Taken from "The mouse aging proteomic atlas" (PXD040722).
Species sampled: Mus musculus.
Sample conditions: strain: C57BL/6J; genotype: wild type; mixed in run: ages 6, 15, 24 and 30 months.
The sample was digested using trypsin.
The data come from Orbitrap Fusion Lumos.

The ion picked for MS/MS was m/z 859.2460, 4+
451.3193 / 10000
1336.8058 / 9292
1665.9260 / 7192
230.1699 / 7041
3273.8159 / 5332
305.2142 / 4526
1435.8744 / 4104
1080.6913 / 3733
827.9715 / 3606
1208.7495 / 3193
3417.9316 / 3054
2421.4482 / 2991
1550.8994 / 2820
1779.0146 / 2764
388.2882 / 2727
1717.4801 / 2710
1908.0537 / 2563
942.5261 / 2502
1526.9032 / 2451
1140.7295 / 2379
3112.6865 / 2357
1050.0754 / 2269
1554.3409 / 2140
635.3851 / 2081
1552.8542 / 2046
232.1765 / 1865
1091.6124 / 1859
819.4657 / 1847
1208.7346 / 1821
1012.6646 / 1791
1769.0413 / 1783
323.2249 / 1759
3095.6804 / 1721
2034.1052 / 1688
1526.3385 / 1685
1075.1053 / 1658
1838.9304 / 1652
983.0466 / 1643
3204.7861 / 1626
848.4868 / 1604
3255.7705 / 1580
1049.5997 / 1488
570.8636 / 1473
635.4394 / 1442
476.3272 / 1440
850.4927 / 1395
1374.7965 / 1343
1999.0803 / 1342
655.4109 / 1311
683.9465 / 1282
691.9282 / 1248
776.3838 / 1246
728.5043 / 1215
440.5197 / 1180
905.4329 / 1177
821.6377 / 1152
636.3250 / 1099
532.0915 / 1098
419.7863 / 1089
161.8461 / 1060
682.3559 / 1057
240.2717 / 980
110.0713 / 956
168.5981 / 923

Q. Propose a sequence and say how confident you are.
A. {"(tmtpro)-TK(tmtpro)LEQQVDDLEGSLEQEK(tmtpro)K(tmtpro)": "99%"}

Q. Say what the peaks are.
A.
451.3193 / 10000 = y1
1336.8058 / 9292 = b6
1665.9260 / 7192 = b9
230.1699 / 7041 = none
3273.8159 / 5332 = none
305.2142 / 4526 = intact tag
1435.8744 / 4104 = b7
1080.6913 / 3733 = b4
827.9715 / 3606 = none
1208.7495 / 3193 = b5
3417.9316 / 3054 = none
2421.4482 / 2991 = none
1550.8994 / 2820 = b8
1779.0146 / 2764 = b10
388.2882 / 2727 = none
1717.4801 / 2710 = parent++
1908.0537 / 2563 = b11
942.5261 / 2502 = y11++
1526.9032 / 2451 = y8
1140.7295 / 2379 = y4
3112.6865 / 2357 = none
1050.0754 / 2269 = none
1554.3409 / 2140 = none
635.3851 / 2081 = y5++
1552.8542 / 2046 = none
232.1765 / 1865 = none
1091.6124 / 1859 = none
819.4657 / 1847 = y9-H2O++
1208.7346 / 1821 = none
1012.6646 / 1791 = y3
1769.0413 / 1783 = y10
323.2249 / 1759 = none
3095.6804 / 1721 = none
2034.1052 / 1688 = b13-H2O
1526.3385 / 1685 = none
1075.1053 / 1658 = none
1838.9304 / 1652 = none
983.0466 / 1643 = b12++
3204.7861 / 1626 = none
848.4868 / 1604 = none
3255.7705 / 1580 = none
1049.5997 / 1488 = none
570.8636 / 1473 = y4++
635.4394 / 1442 = none
476.3272 / 1440 = b3++
850.4927 / 1395 = none
1374.7965 / 1343 = none
1999.0803 / 1342 = y12
655.4109 / 1311 = none
683.9465 / 1282 = none
691.9282 / 1248 = y6++
776.3838 / 1246 = none
728.5043 / 1215 = none
440.5197 / 1180 = none
905.4329 / 1177 = none
821.6377 / 1152 = none
636.3250 / 1099 = none
532.0915 / 1098 = none
419.7863 / 1089 = b2++
161.8461 / 1060 = none
682.3559 / 1057 = none
240.2717 / 980 = none
110.0713 / 956 = none
168.5981 / 923 = none

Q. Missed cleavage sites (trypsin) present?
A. 2, C-terminal to K2 and K18.